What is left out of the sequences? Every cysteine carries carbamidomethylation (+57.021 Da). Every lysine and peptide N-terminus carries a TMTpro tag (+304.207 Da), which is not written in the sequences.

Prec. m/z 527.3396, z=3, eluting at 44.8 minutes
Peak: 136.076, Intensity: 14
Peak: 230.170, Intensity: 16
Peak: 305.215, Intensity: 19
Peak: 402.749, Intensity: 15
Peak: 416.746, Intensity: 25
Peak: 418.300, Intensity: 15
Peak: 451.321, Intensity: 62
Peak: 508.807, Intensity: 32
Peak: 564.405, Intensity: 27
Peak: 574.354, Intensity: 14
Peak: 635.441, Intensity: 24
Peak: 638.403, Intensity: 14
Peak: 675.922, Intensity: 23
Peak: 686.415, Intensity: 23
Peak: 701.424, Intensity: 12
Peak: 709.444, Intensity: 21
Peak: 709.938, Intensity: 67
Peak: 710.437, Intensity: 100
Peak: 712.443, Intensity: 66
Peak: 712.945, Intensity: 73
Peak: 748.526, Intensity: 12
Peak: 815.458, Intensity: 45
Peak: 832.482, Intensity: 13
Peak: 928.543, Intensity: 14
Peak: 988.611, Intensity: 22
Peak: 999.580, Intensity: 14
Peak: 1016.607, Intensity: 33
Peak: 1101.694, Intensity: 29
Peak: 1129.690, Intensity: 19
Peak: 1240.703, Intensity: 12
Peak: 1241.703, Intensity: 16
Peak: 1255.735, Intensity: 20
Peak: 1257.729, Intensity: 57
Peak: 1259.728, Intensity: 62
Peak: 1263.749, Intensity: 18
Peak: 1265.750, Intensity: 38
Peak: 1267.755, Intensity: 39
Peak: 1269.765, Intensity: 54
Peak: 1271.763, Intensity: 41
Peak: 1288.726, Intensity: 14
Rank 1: LREELAIK, probability 99%
Modifications: only the fixed ones | Chemical formula: C59[13C]14H128N14[15N]4O19 | Calculated monoisotopic mass: 1578.9954 Da | Mass error: +1.0 ppm | Neutral mass: 1578.997 Da
Annotation: 305.215 is tag ion | 416.746 is b(4)²⁺ | 418.300 is b(1) | 451.321 is y(1) | 508.807 is b(6)²⁺ | 564.405 is y(2) | 635.441 is y(3) | 686.415 is b(3)-NH3 | 748.526 is y(4) | 815.458 is b(4)-NH3 | 832.482 is b(4) | 928.543 is b(5)-NH3 | 988.611 is a(6) | 999.580 is b(6)-NH3 | 1016.607 is b(6) | 1101.694 is a(7) | 1129.690 is b(7)

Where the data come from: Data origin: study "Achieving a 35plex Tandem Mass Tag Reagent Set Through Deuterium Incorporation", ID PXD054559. The sample was sourced from Homo sapiens. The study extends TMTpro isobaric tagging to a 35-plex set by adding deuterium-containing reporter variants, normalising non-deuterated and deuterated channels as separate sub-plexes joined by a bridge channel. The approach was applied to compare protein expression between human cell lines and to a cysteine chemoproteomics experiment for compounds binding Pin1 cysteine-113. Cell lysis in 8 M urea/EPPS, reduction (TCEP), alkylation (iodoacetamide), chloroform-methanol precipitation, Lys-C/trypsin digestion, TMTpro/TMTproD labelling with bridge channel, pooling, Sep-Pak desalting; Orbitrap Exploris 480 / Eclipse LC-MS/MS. Recorded for this sample: material: cells. The digestion used trypsin. Frag. method: HCD.